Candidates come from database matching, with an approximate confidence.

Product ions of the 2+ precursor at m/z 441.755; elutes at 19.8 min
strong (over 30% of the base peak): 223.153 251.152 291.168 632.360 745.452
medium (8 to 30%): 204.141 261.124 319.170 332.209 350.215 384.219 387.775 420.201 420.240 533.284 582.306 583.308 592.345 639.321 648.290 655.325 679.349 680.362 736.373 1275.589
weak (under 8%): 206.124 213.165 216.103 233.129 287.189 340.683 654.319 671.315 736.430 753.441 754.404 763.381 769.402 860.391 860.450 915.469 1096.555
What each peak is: y3 = 291.168, y4 = 420.201, y5 = 533.284, y6 = 632.360, y7 = 745.452, b2 = 251.152, b3 = 350.215, b5 = 592.345, b3-H2O = 332.209, a2 = 223.153
Match: HIVLESGK
Est. probability: 99%
Modifications: none
Chemical formula: C39H67N11O12
Backbone bonds with an ion: 5 of 7
Measured neutral mass: 881.495 Da

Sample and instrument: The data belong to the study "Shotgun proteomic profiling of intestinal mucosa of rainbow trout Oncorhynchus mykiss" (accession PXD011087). This sample is of Oncorhynchus mykiss origin. Sample details: material: posterior intestinal mucosa; treatment: Yersinia ruckeri biotype 1 (CSF007-82) bath exposure; time: 3 days post exposure; extract: FASP tryptic digest. Protein digestion was performed with trypsin. MS used: TripleTOF 5600.